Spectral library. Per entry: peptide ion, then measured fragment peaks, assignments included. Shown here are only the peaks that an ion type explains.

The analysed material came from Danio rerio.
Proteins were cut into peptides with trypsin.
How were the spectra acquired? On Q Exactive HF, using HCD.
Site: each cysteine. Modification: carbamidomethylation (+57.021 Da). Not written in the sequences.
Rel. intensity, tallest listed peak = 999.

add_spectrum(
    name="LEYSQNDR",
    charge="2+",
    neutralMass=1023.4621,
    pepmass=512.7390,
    data=[(175.119,181,"y1"),(215.139,684,"a2"),(243.135,362,"b2"),(619.276,457,"y5"),(782.342,999,"y6"),(893.383,168,"y7-H2O"),(911.387,240,"y7")]
)
ID confidence: 99%